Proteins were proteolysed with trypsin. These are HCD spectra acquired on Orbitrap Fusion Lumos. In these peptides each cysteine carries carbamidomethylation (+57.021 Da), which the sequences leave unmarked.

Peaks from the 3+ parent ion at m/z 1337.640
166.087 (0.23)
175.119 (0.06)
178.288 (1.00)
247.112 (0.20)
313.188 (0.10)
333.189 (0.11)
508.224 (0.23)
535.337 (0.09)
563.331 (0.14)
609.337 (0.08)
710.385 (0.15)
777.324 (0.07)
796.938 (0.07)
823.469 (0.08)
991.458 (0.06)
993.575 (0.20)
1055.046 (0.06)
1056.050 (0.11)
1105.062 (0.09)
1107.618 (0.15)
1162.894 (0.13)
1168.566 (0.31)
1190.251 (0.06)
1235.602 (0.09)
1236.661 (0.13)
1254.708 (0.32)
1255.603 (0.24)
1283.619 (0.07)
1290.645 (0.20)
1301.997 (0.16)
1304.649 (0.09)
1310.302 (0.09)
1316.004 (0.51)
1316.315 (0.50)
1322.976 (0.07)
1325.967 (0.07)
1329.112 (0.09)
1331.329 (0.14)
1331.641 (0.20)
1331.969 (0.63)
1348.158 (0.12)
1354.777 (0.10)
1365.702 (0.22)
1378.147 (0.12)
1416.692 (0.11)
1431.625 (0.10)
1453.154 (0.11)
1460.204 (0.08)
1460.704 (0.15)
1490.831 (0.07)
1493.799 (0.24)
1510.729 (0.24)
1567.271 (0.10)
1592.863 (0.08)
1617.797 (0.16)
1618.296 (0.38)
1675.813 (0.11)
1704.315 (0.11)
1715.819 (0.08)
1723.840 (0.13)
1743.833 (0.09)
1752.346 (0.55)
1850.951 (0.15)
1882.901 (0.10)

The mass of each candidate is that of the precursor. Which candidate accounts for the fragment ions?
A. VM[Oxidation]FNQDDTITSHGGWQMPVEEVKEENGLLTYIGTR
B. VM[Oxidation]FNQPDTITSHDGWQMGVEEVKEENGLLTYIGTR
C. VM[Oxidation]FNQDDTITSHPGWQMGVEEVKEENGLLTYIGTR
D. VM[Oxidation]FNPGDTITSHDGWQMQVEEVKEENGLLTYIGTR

D - VM[Oxidation]FNPGDTITSHDGWQMQVEEVKEENGLLTYIGTR. Matched b and y ions stand at 17 for A, 17 for B, 17 for C and 28 for D.

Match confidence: very strong, 99%
Annotation:
y1	175.12
b2	247.11
y3	333.19
b4	508.22
y5	609.34
y6	710.39
b7	777.32
y14 2+	796.94
y7	823.47
b9	991.46
y9	993.58
y19 2+	1105.06
y10	1107.62
y11	1236.66
y33 3+	1255.60
y22 2+	1290.65
precursor-H2O 3+	1331.64
precursor-NH3 3+	1331.97
y23 2+	1348.16
y12	1365.70
y24 2+	1416.69
b13	1431.63
y25 2+	1460.20
y25 2+ isotope	1460.70
y13	1493.80
y26 2+	1510.73
y27 2+	1567.27
y14	1592.86
y28 2+	1617.80
y28 2+ isotope	1618.30
y31-NH3 2+	1743.83
y31 2+	1752.35
y16	1850.95
y33 2+	1882.90